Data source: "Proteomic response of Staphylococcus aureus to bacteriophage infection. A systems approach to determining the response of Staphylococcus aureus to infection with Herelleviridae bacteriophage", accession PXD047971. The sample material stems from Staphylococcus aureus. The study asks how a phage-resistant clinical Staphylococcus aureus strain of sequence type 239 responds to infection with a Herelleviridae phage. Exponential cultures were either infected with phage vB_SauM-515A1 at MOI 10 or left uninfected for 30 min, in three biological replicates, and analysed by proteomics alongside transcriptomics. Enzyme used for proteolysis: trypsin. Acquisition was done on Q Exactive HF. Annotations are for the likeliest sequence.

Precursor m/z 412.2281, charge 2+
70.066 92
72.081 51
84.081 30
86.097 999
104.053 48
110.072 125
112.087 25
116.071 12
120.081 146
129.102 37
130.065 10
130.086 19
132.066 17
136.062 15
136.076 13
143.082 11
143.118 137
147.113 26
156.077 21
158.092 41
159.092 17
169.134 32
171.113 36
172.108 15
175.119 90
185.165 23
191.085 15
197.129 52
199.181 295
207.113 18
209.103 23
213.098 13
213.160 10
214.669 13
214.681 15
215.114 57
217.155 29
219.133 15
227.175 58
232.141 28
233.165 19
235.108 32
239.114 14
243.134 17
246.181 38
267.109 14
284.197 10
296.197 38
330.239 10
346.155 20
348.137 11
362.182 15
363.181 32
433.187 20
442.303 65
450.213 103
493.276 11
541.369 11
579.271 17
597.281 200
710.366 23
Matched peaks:
imm. L/I 86.097
imm. M 104.053
imm. R-17 112.087
imm. F 120.081
y1-17 158.092
y1 175.119
a2 199.181
internal FS-28 207.113
y2-17 215.114
b2 227.175
y2 232.141
internal FS 235.108
y3-17 346.155
y3 363.181
y4-17 433.187
y4 450.213
y5-18 579.271
y5 597.281
y6 710.366
Ranking:
* LLFSMGR: near certain
Modifications: none | Chemical formula: C37H62N10O9S | Calculated monoisotopic mass: 822.4422 Da | Precursor mass error: -0.7 ppm | Bond coverage: 6 of 6 | Precursor neutral mass: 822.442 Da | Order not shown by the fragments: none